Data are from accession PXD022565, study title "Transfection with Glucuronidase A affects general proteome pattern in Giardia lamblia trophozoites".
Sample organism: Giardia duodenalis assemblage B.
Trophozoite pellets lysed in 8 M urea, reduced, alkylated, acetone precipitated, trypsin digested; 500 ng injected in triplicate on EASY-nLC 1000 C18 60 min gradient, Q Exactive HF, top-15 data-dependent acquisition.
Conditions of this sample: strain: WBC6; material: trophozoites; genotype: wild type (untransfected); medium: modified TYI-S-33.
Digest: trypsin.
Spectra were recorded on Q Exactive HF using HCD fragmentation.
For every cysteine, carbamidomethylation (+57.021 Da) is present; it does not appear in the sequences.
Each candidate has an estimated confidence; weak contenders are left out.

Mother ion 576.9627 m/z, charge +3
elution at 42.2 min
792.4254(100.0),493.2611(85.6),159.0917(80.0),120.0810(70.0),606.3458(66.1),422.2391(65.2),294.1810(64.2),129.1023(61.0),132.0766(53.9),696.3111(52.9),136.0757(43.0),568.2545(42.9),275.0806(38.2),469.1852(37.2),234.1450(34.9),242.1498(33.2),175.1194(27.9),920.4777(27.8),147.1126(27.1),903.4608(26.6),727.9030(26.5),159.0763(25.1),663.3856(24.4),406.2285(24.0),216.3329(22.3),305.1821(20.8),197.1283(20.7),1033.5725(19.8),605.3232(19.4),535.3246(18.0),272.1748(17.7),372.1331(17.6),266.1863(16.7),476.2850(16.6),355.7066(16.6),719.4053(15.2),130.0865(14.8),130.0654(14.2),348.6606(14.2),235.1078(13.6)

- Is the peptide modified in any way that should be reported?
  None to report.

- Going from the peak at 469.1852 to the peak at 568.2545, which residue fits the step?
  A residue mass of 99.0684, that of valine (V), matches the observed gap of 99.0693.

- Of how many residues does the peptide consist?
  15 amino acid residues.

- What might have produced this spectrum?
  NCPPVQLQWISTASK (firm)

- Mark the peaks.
  147.1126 = y1 | 234.1450 = y2 | 305.1821 = y3 | 406.2285 = y4 | 493.2611 = y5 | 606.3458 = y6 | 792.4254 = y7 | 920.4777 = y8 | 1033.5725 = y9 | 727.9030 = y13(2+) | 275.0806 = b2 | 372.1331 = b3 | 469.1852 = b4 | 568.2545 = b5 | 696.3111 = b6 | 129.1023 = y1-18 | 130.0865 = y1-17 | 903.4608 = y8-17 | 159.0763 = int. AS | 197.1283 = int. PV | 242.1498 = int. QL | 294.1810 = int. PPV | 422.2391 = int. PPVQ | 535.3246 = int. PPVQL | 663.3856 = int. PPVQLQ | 159.0917 = W immonium

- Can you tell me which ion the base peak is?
  Identity of m/z 792.4254: y7 - the last 7 residues (WISTASK), charge 1+.

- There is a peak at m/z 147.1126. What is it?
  The ion y1 accounts for m/z 147.1126: the last residue (K), charge 1+.

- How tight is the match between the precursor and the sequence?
  Error in ppm: -0.1 (calculated m/z 576.9628).

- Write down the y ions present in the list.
  y1, y2, y3, y4, y5, y6, y7, y8, y9 and y13.